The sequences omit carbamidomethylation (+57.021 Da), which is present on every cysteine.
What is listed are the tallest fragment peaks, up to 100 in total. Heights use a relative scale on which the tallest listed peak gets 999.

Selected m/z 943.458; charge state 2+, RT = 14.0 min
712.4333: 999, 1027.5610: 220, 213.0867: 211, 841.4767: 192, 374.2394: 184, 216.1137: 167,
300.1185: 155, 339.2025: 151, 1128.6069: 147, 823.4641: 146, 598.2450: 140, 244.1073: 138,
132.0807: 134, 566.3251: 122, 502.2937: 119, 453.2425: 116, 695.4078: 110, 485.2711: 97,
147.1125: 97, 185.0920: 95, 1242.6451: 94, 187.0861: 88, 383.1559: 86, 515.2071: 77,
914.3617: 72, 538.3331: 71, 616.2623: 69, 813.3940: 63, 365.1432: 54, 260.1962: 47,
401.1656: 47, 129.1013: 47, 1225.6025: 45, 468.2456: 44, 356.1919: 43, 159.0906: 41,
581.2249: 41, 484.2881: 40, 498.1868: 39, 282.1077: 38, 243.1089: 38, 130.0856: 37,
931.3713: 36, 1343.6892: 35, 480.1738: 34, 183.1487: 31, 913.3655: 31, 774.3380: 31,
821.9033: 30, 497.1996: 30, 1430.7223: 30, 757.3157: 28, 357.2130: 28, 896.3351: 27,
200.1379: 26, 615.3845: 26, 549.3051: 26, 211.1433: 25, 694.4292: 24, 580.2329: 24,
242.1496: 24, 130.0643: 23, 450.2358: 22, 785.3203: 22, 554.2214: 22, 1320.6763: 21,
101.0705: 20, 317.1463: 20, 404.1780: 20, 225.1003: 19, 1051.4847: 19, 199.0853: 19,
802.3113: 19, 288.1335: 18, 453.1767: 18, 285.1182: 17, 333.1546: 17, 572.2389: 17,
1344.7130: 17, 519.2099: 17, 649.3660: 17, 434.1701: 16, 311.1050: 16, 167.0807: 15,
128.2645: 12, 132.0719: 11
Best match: GWPDSTNTWEPLQNLK
P(correct): 99%
Intensity explained: 74% | Backbone bonds with an ion: 13 of 15 | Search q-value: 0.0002 | Measured neutral mass: 1884.901 Da
Fragment assignments:
101.0705	immonium Q
129.1013	y_1-H2O
130.0856	y_1-NH3
147.1125	y_1
159.0906	immonium W
183.1487	internal-PL-CO
185.0920	internal-PD-CO
211.1433	internal-PL
213.0867	internal-PD
216.1137	a_2
242.1496	internal-LQ
243.1089	internal-QN
244.1073	b_2
260.1962	y_2
282.1077	internal-PDS-H2O
288.1335	internal-TW
300.1185	internal-PDS
317.1463	internal-TNT
339.2025	internal-PLQ
356.1919	internal-LQN
357.2130	y_3-NH3
374.2394	y_3
401.1656	internal-PDST
404.1780	internal-STNT
453.2425	internal-PLQN
468.2456	internal-EPLQ
484.2881	y_4-H2O
485.2711	y_4-NH3
502.2937	y_4
515.2071	internal-PDSTN
566.3251	internal-PLQNL
615.3845	y_5
695.4078	y_6-NH3
712.4333	y_6
813.3940	y_14-NH3(2+)
821.9033	y_14(2+)
823.4641	y_7-H2O
841.4767	y_7
1027.5610	y_8
1128.6069	y_9
1242.6451	y_10
1343.6892	y_11
1430.7223	y_12

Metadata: Protein digestion was performed with trypsin. Recorded on Orbitrap Fusion Lumos.